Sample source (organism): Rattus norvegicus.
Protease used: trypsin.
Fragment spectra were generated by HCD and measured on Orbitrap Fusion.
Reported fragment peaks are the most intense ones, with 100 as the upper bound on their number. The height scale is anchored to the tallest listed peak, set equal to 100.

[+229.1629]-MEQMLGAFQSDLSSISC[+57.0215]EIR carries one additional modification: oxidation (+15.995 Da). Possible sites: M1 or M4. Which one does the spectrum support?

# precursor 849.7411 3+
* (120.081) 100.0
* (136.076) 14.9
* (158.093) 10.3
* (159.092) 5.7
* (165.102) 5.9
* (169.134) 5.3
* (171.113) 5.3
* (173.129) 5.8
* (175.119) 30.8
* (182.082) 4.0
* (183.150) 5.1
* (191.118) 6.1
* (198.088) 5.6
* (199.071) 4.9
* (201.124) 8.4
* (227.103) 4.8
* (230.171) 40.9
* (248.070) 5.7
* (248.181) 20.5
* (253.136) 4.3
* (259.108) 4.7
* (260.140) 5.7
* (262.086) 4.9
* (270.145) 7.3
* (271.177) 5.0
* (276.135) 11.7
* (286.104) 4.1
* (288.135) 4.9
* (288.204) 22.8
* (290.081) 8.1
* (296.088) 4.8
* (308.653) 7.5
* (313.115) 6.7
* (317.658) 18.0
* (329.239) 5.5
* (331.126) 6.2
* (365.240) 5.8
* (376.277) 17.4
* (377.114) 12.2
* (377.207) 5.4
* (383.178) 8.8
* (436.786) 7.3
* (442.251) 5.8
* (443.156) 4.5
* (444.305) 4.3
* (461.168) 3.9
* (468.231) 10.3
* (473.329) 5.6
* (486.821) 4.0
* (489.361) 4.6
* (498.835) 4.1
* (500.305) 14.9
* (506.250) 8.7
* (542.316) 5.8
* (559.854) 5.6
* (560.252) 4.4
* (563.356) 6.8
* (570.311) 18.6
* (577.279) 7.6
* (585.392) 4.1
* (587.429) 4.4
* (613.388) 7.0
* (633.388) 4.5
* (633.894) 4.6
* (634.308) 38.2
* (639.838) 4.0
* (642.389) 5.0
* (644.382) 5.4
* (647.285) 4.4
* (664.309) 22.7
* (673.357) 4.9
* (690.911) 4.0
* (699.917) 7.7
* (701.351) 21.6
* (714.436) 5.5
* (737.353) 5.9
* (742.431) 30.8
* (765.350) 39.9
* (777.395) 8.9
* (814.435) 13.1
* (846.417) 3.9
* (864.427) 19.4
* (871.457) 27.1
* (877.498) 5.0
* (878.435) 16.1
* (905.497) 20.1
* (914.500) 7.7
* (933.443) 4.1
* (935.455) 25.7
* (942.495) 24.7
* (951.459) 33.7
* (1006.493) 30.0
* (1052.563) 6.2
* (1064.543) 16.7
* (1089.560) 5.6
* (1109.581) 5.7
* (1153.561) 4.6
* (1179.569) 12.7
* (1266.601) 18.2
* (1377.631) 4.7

The peptide is [+229.1629]-M[+15.9949]EQMLGAFQSDLSSISC[+57.0215]EIR, with the modification on M1. The observation of b(1) at 377.207, b(2) at 506.250 and b(3) at 634.308 is consistent with M1 and inconsistent with M4.

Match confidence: 99%
Peak annotations: 120.081 -> immonium F, 230.171 -> cleaved tag, 765.350 -> b(4), 634.308 -> b(3), 951.459 -> y(8), 175.119 -> y(1), 1006.493 -> b(7), 871.457 -> b(6)-CH4SO, 935.455 -> b(6), 942.495 -> b(7)-CH4SO, 288.204 -> y(2), 664.309 -> y(5), 701.351 -> b(4)-CH4SO, 864.427 -> y(7), 570.311 -> b(3)-CH4SO, 1266.601 -> y(11), 1064.543 -> y(9), 878.435 -> b(5), 814.435 -> b(5)-CH4SO, 1179.569 -> y(10), 377.114 -> SC[+57.0215]E internal, 276.135 -> FQ internal, 158.093 -> y(1)-NH3, 777.395 -> y(6), 506.250 -> b(2), 201.124 -> LS internal, 290.081 -> C[+57.0215]E internal, 577.279 -> y(4), 313.115 -> QSD-H2O internal, 331.126 -> QSD internal, 737.353 -> a(4), 173.129 -> LS-CO internal, 442.251 -> b(2)-CH4SO, 248.070 -> SC[+57.0215] internal, 1089.560 -> b(8)-CH4SO, 377.207 -> b(1), 171.113 -> LG internal, 271.177 -> y(2)-NH3, 262.086 -> C[+57.0215]E-CO internal, 1377.631 -> y(12)-NH3, 1153.561 -> b(8), 560.252 -> y(4)-NH3, 647.285 -> y(5)-NH3, 933.443 -> y(8)-H2O, 846.417 -> y(7)-H2O